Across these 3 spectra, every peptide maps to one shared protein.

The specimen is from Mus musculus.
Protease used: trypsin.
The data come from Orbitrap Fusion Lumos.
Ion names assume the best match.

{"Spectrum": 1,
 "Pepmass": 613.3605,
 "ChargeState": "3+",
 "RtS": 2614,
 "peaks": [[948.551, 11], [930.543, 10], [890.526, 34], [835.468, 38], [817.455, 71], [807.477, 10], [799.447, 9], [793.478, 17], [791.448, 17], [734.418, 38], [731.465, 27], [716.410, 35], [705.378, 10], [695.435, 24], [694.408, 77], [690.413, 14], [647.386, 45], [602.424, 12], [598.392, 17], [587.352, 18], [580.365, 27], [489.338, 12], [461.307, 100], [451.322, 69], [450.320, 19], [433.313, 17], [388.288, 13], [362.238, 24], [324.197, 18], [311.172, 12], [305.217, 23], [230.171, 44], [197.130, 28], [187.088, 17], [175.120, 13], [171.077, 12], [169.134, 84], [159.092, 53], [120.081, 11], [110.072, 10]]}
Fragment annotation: 461.307: b2; 169.134: int PV-CO; 694.408: y3; 817.455: b5-H2O; 451.322: y1; 159.092: W immonium; 647.386: b3; 734.418: b4; 835.468: b5; 716.410: b4-H2O; 890.526: y5; 197.130: int PV; 580.365: y2; 362.238: b1; 305.217: whole tag; 433.313: a2; 793.478: y4; 311.172: int PVN; 948.551: b6; 930.543: b6-H2O; 807.477: a5
Call: (+304.21)-GVWSTLPVNEK(+304.21) 99%

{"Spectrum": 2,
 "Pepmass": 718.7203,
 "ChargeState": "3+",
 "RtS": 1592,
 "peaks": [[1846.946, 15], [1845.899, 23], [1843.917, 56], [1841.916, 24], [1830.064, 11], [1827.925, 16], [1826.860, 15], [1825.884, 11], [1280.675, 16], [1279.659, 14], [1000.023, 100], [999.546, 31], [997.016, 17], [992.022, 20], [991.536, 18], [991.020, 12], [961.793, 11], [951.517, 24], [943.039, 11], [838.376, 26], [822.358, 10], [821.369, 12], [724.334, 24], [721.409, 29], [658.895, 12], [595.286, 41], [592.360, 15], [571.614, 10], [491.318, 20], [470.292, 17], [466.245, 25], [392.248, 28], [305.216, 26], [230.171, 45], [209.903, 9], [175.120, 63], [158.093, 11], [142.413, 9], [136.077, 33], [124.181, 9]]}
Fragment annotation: 175.120: y1; 595.286: y4; 136.077: Y immonium; 721.409: b4; 392.248: b1; 838.376: y6; 305.216: whole tag; 466.245: y3; 724.334: y5; 491.318: b2; 592.360: b3; 658.895: b6(2+); 158.093: y1-NH3
Call: (+304.21)-SVTEYK(+304.21)NEEYQR 99%

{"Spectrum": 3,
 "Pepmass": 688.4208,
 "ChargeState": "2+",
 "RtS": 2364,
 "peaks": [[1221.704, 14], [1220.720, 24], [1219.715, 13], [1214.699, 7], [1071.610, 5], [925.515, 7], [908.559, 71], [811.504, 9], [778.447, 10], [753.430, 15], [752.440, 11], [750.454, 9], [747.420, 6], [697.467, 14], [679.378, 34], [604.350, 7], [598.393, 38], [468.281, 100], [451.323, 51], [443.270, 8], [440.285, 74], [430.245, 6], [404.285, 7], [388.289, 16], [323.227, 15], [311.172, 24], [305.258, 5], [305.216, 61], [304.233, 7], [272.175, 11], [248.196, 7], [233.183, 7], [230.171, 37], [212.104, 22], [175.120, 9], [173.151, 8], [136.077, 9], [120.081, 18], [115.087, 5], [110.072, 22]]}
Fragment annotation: 305.216: whole tag; 451.323: y1; 598.393: y2; 679.378: b4; 120.081: F immonium; 697.467: y3; 778.447: b5; 750.454: a5; 811.504: y5; 604.350: b3-H2O; 925.515: b6
Call: (+304.21)-M(+15.99)LGGVFK(+304.21) 95%

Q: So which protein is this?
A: YTH domain-containing protein 1 (Ythdc1, E9Q5K9).

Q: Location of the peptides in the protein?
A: SVTEYKNEEYQR (91-102), GVWSTLPVNEK (376-386), MLGGVFK (439-445).

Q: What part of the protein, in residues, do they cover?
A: covered=30; length=736 residues; coverage=4%